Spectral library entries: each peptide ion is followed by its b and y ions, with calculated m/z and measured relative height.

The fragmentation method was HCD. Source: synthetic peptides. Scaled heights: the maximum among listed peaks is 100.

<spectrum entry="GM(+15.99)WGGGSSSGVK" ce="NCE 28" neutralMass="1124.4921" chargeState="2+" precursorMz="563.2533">
<ions>
<Peak x="147.113" ab="5" assignment="y1"/>
<Peak x="205.064" ab="52" assignment="b2"/>
<Peak x="303.203" ab="3" assignment="y3"/>
<Peak x="390.235" ab="4" assignment="y4"/>
<Peak x="391.143" ab="7" assignment="b3"/>
<Peak x="448.165" ab="5" assignment="b4"/>
<Peak x="461.225" ab="12" assignment="y10 2+"/>
<Peak x="477.267" ab="5" assignment="y5"/>
<Peak x="534.743" ab="5" assignment="y11 2+"/>
<Peak x="564.299" ab="4" assignment="y6"/>
<Peak x="621.320" ab="10" assignment="y7"/>
<Peak x="678.342" ab="32" assignment="y8"/>
<Peak x="735.363" ab="83" assignment="y9"/>
<Peak x="921.442" ab="100" assignment="y10"/>
</ions>
</spectrum>

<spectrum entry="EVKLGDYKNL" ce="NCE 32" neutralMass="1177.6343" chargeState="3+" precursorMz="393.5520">
<ions>
<Peak x="132.102" ab="51" assignment="y1"/>
<Peak x="229.118" ab="53" assignment="b2"/>
<Peak x="246.145" ab="55" assignment="y2"/>
<Peak x="269.155" ab="10" assignment="y4 2+"/>
<Peak x="357.213" ab="27" assignment="b3"/>
<Peak x="374.240" ab="100" assignment="y3"/>
<Peak x="470.297" ab="8" assignment="b4"/>
<Peak x="475.769" ab="14" assignment="y8 2+"/>
<Peak x="537.303" ab="37" assignment="y4"/>
<Peak x="652.330" ab="8" assignment="y5"/>
<Peak x="709.352" ab="12" assignment="y6"/>
<Peak x="805.409" ab="12" assignment="b7"/>
<Peak x="822.436" ab="14" assignment="y7"/>
</ions>
</spectrum>

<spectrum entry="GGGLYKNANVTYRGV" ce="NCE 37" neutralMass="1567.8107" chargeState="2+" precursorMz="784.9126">
<ions>
<Peak x="115.050" ab="2" assignment="b2"/>
<Peak x="172.072" ab="13" assignment="b3"/>
<Peak x="285.156" ab="33" assignment="b4"/>
<Peak x="331.209" ab="9" assignment="y3"/>
<Peak x="448.219" ab="7" assignment="b5"/>
<Peak x="494.272" ab="12" assignment="y4"/>
<Peak x="561.307" ab="9" assignment="y10 2+"/>
<Peak x="576.314" ab="3" assignment="b6"/>
<Peak x="595.320" ab="25" assignment="y5"/>
<Peak x="642.838" ab="3" assignment="y11 2+"/>
<Peak x="690.357" ab="7" assignment="b7"/>
<Peak x="694.388" ab="14" assignment="y6"/>
<Peak x="761.394" ab="2" assignment="b8"/>
<Peak x="808.431" ab="24" assignment="y7"/>
<Peak x="879.468" ab="47" assignment="y8"/>
<Peak x="993.511" ab="100" assignment="y9"/>
<Peak x="1121.606" ab="54" assignment="y10"/>
<Peak x="1284.670" ab="29" assignment="y11"/>
</ions>
</spectrum>

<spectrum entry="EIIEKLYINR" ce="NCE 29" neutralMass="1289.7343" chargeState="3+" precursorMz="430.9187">
<ions>
<Peak x="175.119" ab="24" assignment="y1"/>
<Peak x="201.627" ab="1" assignment="y3 2+"/>
<Peak x="243.134" ab="22" assignment="b2"/>
<Peak x="289.162" ab="35" assignment="y2"/>
<Peak x="402.246" ab="63" assignment="y3"/>
<Peak x="403.748" ab="42" assignment="y6 2+"/>
<Peak x="468.269" ab="25" assignment="y7 2+"/>
<Peak x="524.811" ab="25" assignment="y8 2+"/>
<Peak x="565.309" ab="100" assignment="y4"/>
<Peak x="678.393" ab="81" assignment="y5"/>
<Peak x="806.488" ab="27" assignment="y6"/>
<Peak x="935.531" ab="8" assignment="y7"/>
</ions>
</spectrum>

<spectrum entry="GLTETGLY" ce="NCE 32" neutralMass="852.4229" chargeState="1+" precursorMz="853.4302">
<ions>
<Peak x="171.113" ab="33" assignment="b2"/>
<Peak x="182.081" ab="18" assignment="y1"/>
<Peak x="272.160" ab="100" assignment="b3"/>
<Peak x="295.165" ab="29" assignment="y2"/>
<Peak x="352.187" ab="3" assignment="y3"/>
<Peak x="401.203" ab="29" assignment="b4"/>
<Peak x="453.234" ab="16" assignment="y4"/>
<Peak x="502.251" ab="34" assignment="b5"/>
<Peak x="559.272" ab="38" assignment="b6"/>
<Peak x="672.356" ab="21" assignment="b7"/>
<Peak x="683.325" ab="3" assignment="y6"/>
</ions>
</spectrum>

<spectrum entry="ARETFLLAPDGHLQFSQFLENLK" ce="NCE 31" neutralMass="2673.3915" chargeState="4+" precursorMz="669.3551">
<ions>
<Peak x="147.113" ab="13" assignment="y1"/>
<Peak x="260.197" ab="8" assignment="y2"/>
<Peak x="359.698" ab="10" assignment="b6 2+"/>
<Peak x="374.240" ab="14" assignment="y3"/>
<Peak x="382.221" ab="2" assignment="y6 2+"/>
<Peak x="416.240" ab="8" assignment="b7 2+"/>
<Peak x="451.758" ab="2" assignment="b8 2+"/>
<Peak x="458.236" ab="6" assignment="b4"/>
<Peak x="503.282" ab="15" assignment="y4"/>
<Peak x="586.309" ab="4" assignment="b11 2+"/>
<Peak x="591.637" ab="9" assignment="y15 3+"/>
<Peak x="605.304" ab="43" assignment="b5"/>
<Peak x="615.316" ab="1" assignment="y16 3+"/>
<Peak x="616.366" ab="16" assignment="y5"/>
<Peak x="654.838" ab="3" assignment="b12 2+"/>
<Peak x="711.380" ab="3" assignment="b13 2+"/>
<Peak x="718.388" ab="100" assignment="b6"/>
<Peak x="752.401" ab="4" assignment="y12 2+"/>
<Peak x="763.435" ab="23" assignment="y6"/>
<Peak x="773.411" ab="2" assignment="y20 3+"/>
<Peak x="775.410" ab="7" assignment="b14 2+"/>
<Peak x="780.912" ab="12" assignment="y13 2+"/>
<Peak x="831.472" ab="47" assignment="b7"/>
<Peak x="843.436" ab="2" assignment="b22 3+"/>
<Peak x="848.944" ab="3" assignment="b15 2+"/>
<Peak x="886.952" ab="74" assignment="y15 2+"/>
<Peak x="891.493" ab="9" assignment="y7"/>
<Peak x="902.509" ab="20" assignment="b8"/>
<Peak x="922.471" ab="24" assignment="y16 2+"/>
<Peak x="956.489" ab="3" assignment="b17 2+"/>
<Peak x="978.525" ab="11" assignment="y8"/>
<Peak x="979.013" ab="7" assignment="y17 2+"/>
<Peak x="1125.594" ab="12" assignment="y9"/>
<Peak x="1253.652" ab="8" assignment="y10"/>
<Peak x="1366.737" ab="6" assignment="y11"/>
</ions>
</spectrum>

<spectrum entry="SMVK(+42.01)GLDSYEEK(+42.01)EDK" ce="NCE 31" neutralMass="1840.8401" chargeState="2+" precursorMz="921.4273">
<ions>
<Peak x="147.113" ab="3" assignment="y1"/>
<Peak x="219.080" ab="49" assignment="b2"/>
<Peak x="262.140" ab="9" assignment="y2"/>
<Peak x="318.148" ab="10" assignment="b3"/>
<Peak x="391.182" ab="9" assignment="y3"/>
<Peak x="488.254" ab="15" assignment="b4"/>
<Peak x="545.275" ab="4" assignment="b5"/>
<Peak x="561.288" ab="27" assignment="y4"/>
<Peak x="690.330" ab="21" assignment="y5"/>
<Peak x="762.857" ab="11" assignment="y12 2+"/>
<Peak x="819.373" ab="19" assignment="y6"/>
<Peak x="982.436" ab="17" assignment="y7"/>
<Peak x="1069.468" ab="32" assignment="y8"/>
<Peak x="1184.495" ab="46" assignment="y9"/>
<Peak x="1297.579" ab="16" assignment="y10"/>
<Peak x="1354.601" ab="100" assignment="y11"/>
<Peak x="1524.706" ab="25" assignment="y12"/>
<Peak x="1623.775" ab="3" assignment="y13"/>
</ions>
</spectrum>

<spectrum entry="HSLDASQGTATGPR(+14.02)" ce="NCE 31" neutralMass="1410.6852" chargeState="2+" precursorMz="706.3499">
<ions>
<Peak x="189.135" ab="9" assignment="y1"/>
<Peak x="225.098" ab="100" assignment="b2"/>
<Peak x="286.187" ab="2" assignment="y2"/>
<Peak x="338.182" ab="15" assignment="b3"/>
<Peak x="343.209" ab="11" assignment="y3"/>
<Peak x="444.257" ab="5" assignment="y4"/>
<Peak x="453.209" ab="32" assignment="b4"/>
<Peak x="515.294" ab="8" assignment="y5"/>
<Peak x="524.246" ab="19" assignment="b5"/>
<Peak x="611.278" ab="8" assignment="b6"/>
<Peak x="616.341" ab="6" assignment="y6"/>
<Peak x="673.363" ab="37" assignment="y7"/>
<Peak x="739.337" ab="7" assignment="b7"/>
<Peak x="801.421" ab="22" assignment="y8"/>
<Peak x="888.453" ab="49" assignment="y9"/>
<Peak x="959.490" ab="61" assignment="y10"/>
<Peak x="1069.491" ab="2" assignment="b11"/>
<Peak x="1074.517" ab="63" assignment="y11"/>
<Peak x="1187.601" ab="91" assignment="y12"/>
<Peak x="1274.634" ab="77" assignment="y13"/>
</ions>
</spectrum>